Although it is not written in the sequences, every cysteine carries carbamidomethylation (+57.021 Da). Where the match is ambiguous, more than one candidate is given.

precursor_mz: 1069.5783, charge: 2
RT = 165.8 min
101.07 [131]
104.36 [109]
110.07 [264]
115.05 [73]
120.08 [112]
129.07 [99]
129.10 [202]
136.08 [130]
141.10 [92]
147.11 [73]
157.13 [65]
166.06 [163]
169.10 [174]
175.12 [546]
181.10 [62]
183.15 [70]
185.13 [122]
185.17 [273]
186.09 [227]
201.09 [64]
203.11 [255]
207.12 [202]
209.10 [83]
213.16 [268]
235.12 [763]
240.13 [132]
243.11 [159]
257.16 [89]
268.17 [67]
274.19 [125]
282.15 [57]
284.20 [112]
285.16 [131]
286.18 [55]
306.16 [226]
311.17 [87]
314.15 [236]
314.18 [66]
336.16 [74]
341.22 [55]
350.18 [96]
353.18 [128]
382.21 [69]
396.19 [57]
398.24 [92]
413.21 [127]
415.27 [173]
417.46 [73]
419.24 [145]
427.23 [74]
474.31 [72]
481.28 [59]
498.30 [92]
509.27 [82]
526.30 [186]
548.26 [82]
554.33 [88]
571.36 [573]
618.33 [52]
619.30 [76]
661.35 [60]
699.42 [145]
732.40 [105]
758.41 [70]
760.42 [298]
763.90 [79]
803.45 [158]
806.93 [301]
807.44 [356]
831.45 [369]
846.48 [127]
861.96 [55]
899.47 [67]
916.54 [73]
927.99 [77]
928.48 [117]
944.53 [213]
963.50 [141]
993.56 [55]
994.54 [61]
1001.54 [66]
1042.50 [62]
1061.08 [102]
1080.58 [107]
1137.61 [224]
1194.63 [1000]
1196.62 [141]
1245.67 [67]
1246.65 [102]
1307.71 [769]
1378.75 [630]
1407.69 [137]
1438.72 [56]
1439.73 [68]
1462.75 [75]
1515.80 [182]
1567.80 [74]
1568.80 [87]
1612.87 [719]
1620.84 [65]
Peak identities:
ion	m/z
Q immonium	101.07
H immonium	110.07
GG internal	115.05
F immonium	120.08
AG internal	129.07
IA-CO internal	157.13
y1	175.12
IA internal	185.13
a2	185.17
GQ internal	186.09
PH-CO internal	207.12
HA internal	209.10
b2	213.16
PH internal	235.12
GGQ internal	243.11
y2-NH3	257.16
y2	274.19
b3	284.20
PHA internal	306.16
AGGQ internal	314.15
b4	341.22
b5	398.24
PHAL internal	419.24
y4	474.31
a6	498.30
b6-NH3	509.27
b6	526.30
y5-NH3	554.33
y5	571.36
y6	699.42
y14(2+)	758.41
b8	760.42
a9	803.45
y15(2+)	806.93
y15(2+)+i	807.44
b9	831.45
y7	846.48
y16-H2O(2+)	861.96
y17(2+)	899.47
a10	916.54
y18(2+)	927.99
y18(2+)+i	928.48
b10	944.53
y19(2+)	963.50
y8	993.56
b11	1001.54
parent-NH3(2+)	1061.08
y9	1080.58
y10	1137.61
y11	1194.63
y12	1307.71
y13	1378.75
b15	1439.73
y14	1515.80
b16	1567.80
b16+i	1568.80
y15	1612.87
Interpretation: VIAGGQPHALGGSFFQPTVVR [confident, 99%]
Modifications: none | Formula: C98H152N28O26 | Monoisotopic mass: 2137.1433 Da | Explained intensity: 75% | From protein: Succinate-semialdehyde dehydrogenase [NAD(P)+] (L490_1587, A0ABR4RCX0) | Measured neutral mass: 2137.142 Da | Order not shown by the fragments: V1-I2, T18-V19

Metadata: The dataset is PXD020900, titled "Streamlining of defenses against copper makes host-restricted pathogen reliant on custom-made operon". The sample originates from Bordetella bronchiseptica. Recorded for this sample: material: cells; medium: Stainer-Scholte medium. The proteins underwent trypsin digestion. What were the spectra measured on? Q Exactive.